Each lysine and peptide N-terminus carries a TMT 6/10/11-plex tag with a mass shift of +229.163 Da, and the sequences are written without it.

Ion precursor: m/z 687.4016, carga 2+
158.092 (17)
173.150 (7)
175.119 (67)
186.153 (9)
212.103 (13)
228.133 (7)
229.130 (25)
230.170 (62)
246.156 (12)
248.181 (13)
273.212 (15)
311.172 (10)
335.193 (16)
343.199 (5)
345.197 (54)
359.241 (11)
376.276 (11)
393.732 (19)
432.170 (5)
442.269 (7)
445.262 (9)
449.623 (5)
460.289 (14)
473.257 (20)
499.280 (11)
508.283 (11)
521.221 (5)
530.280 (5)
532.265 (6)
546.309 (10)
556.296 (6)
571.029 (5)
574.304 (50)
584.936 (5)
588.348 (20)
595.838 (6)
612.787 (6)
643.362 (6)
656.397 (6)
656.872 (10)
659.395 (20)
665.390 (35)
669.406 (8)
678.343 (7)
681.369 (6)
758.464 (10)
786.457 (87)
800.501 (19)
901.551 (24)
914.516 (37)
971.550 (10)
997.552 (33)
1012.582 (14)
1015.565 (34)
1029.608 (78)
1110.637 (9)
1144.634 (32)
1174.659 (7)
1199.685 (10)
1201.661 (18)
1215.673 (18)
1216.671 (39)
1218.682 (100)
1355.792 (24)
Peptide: DQTLVQTIAR, very high
Mods: only the fixed ones | Monoisotopic mass: 1372.7877 Da | Mass error: +0.7 ppm | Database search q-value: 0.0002 | Precursor neutral mass: 1372.789 Da
Fragment ions: 158.09 y1-NH3, 175.12 y1, 228.13 int(VQ), 229.13 y2-NH3, 230.17 whole tag, 246.16 y2, 343.20 int(QTL), 345.20 b1, 359.24 y3, 442.27 int(QTLV), 445.26 a2, 460.29 y4, 473.26 b2, 546.31 a3, 556.30 b3-H2O, 574.30 b3, 588.35 y5, 669.41 y6-H2O, 758.46 a5, 786.46 b5, 800.50 y7, 901.55 y8, 914.52 b6, 997.55 b7-H2O, 1012.58 y9-NH3, 1015.57 b7, 1029.61 y9, 1110.64 b8-H2O, 1199.69 b9

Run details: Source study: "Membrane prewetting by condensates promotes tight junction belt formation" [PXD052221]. The origin of the sample is Canis lupus familiaris. APEX2 biotin-phenol labelling, SP3 digestion with trypsin, TMT10plex labelling, high-pH fractionation into 6 fractions, nanoLC on Orbitrap Fusion Lumos, data-dependent acquisition. Peptides were generated by digestion with trypsin. Note that the instrument was Orbitrap Fusion Lumos.